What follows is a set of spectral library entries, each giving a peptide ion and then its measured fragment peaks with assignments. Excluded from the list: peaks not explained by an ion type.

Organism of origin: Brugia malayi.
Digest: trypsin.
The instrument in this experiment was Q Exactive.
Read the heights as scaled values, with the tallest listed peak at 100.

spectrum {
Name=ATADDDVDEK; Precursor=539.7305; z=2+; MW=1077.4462
mz	rel. int.	Ion
102.055	4.99	immonium E
129.102	27.91	y1-H2O
130.086	12.71	y1-NH3
145.097	96.29	a2
147.113	18.04	y1
155.081	46.68	b2-H2O
159.076	9.00	int(AD-CO)
173.092	73.24	b2
187.071	12.23	int(AD)
187.107	6.26	int(DV-CO)
203.066	5.38	int(DD-CO)
215.102	7.78	int(DV)
226.118	26.86	b3-H2O
231.061	15.16	int(DD)
245.076	6.02	int(DE)
258.144	34.72	y2-H2O
276.153	22.45	y2
302.097	10.41	int(ADD)
346.087	20.06	int(DDD)
391.181	20.57	y3
417.124	8.48	int(ADDD)
445.156	5.50	int(DDDV)
453.686	9.97	y8++
490.249	12.13	y4
504.211	11.22	y9++
530.723	16.92	prec-H2O++
605.275	10.77	y5
720.302	22.18	y6
835.328	54.00	y7
906.366	100.00	y8
}
Reliability: near certain, 99%